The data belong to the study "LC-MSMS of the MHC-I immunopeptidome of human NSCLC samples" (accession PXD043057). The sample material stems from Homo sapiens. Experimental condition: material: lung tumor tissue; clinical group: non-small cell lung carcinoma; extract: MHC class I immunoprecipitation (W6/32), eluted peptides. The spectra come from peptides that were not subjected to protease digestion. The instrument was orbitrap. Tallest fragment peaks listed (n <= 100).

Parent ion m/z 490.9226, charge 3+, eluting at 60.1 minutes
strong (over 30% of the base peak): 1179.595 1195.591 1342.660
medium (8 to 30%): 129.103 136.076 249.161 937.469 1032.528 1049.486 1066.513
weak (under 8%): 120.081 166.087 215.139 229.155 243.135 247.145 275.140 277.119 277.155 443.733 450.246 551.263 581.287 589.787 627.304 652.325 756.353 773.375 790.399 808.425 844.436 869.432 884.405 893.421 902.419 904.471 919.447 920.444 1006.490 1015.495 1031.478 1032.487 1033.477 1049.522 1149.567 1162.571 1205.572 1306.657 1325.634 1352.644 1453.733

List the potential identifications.
  KYLEERAMRQF, very strong, 99%

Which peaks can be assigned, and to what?
120.081	immonium F
136.076	immonium Y
166.087	y1
215.139	LE-28 internal
243.135	LE internal
249.161	YL-28 internal
275.140	b2-17
277.119	y2-17
277.155	YL internal
450.246	y3
581.287	y4
652.325	y5
808.425	y6
920.444	y7-17
937.469	y7
1049.486	y8-17
1066.513	y8
1162.571	y9-17
1179.595	y9
1325.634	y10-17
1342.660	y10

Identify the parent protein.
Angiomotin-like protein 2 (AMOTL2, Q9Y2J4), residues 572 to 582.

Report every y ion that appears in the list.
y1, y3, y4, y5, y6, y7, y8, y9 and y10.

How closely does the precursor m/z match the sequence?
Referenced to the computed m/z of 490.9222, the error is +0.7 ppm.